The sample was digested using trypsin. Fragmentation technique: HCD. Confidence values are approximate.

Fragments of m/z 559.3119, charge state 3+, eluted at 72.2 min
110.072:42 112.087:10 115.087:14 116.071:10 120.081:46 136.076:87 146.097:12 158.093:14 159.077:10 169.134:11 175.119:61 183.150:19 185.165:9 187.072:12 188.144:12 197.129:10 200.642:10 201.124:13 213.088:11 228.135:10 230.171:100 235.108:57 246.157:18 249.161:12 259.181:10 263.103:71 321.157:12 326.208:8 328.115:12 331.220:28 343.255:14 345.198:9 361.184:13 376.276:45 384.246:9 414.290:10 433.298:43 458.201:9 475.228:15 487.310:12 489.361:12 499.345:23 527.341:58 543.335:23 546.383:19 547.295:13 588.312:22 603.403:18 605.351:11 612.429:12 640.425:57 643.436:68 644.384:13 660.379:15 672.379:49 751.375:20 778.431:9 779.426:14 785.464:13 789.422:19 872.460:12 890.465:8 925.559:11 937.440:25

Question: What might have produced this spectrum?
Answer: {"(tmt)-TPVLVGEYLNGER": "99%"}

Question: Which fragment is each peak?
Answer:
230.171	cleaved tag
136.076	imm(Y)
175.119	y(1)
527.341	b(3)
640.425	b(4)
331.220	b(1)
937.440	y(8)
499.345	a(3)
588.312	y(5)
751.375	y(6)
475.228	y(4)
158.093	y(1)-NH3
361.184	y(3)
612.429	a(4)
925.559	b(7)
112.087	imm(R-NH3)
458.201	y(4)-NH3

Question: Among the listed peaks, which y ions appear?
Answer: y1, y3, y4, y5, y6 and y8.